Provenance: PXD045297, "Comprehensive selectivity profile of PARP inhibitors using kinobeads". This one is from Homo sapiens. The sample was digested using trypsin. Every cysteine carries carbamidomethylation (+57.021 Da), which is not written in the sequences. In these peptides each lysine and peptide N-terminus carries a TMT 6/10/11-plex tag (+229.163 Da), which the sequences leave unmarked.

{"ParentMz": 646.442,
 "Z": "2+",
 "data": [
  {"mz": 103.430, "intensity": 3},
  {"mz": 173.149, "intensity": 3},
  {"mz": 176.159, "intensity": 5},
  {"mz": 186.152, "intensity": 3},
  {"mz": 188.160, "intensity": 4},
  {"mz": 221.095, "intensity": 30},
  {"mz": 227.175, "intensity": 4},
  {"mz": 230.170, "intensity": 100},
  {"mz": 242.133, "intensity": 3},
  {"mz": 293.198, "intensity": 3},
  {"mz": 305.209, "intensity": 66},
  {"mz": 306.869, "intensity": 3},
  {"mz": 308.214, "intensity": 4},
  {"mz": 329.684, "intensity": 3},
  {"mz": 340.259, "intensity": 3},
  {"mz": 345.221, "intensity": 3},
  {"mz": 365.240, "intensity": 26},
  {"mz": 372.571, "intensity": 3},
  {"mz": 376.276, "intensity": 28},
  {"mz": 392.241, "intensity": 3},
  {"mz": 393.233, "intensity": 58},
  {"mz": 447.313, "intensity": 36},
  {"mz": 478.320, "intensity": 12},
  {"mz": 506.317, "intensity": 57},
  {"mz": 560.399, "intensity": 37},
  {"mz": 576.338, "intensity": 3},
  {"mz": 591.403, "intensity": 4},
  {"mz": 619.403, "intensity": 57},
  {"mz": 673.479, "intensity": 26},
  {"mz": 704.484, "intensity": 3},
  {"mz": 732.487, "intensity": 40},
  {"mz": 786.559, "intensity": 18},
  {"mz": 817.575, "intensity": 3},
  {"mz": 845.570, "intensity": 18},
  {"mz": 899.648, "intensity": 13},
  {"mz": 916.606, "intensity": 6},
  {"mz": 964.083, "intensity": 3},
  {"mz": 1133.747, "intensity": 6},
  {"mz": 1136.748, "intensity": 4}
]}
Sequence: YLLLLAK [0.99]
PTMs: only the fixed ones
Organism: Homo sapiens
Neutral mass: 1290.869 Da
Order not shown by the fragments: none
Labelled peaks: LL internal (227.175), tag ion (230.170), LLL internal (340.259), a(1) (365.240), y(1) (376.276), b(1) (393.233), y(2) (447.313), a(2) (478.320), b(2) (506.317), y(3) (560.399), a(3) (591.403), b(3) (619.403), y(4) (673.479), b(4) (732.487), y(5) (786.559), a(5) (817.575), b(5) (845.570), y(6) (899.648), b(6) (916.606)